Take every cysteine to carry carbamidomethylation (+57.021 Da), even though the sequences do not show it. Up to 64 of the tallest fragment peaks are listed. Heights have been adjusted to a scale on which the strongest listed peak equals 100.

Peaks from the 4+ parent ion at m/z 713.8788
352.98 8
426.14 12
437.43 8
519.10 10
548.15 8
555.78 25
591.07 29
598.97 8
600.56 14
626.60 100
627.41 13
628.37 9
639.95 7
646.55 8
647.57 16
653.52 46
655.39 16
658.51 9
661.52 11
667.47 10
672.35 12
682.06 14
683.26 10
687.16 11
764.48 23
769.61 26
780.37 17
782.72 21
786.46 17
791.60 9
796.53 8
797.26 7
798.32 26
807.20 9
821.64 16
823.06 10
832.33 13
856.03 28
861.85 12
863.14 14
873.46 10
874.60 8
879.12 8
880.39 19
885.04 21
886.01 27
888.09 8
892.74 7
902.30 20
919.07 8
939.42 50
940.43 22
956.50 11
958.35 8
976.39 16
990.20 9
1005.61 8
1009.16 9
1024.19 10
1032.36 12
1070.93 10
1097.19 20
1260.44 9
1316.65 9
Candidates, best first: {"TLNFNAEGEPELLMLANWRPAQPLK": 0.90}
Modified residues: none
Chemical formula: C129H202N34O37S
Cleavages seen: 8 of 24
Organism: Bos taurus
Precursor neutral mass: 2851.486 Da
Peak labels:
653.52: y6
591.07: y10(2+)
647.57: y11(2+)
769.61: y13(2+)
939.42: y16(2+)
626.60: y16(3+)
1032.36: y18(2+)
880.39: y23(3+)
661.52: b6
976.39: b9
658.51: b12(2+)
780.37: b14(2+)
958.35: b9-H2O

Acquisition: The biological source of the sample is Bos taurus. The sample: material: brain cortex; health: healthy; treatment: aged (16-24 years). Peptides were generated by digestion with trypsin. Spectra were acquired by CID fragmentation; the instrument was LTQ Orbitrap. The fragment scans are low resolution (about ±0.5 m/z).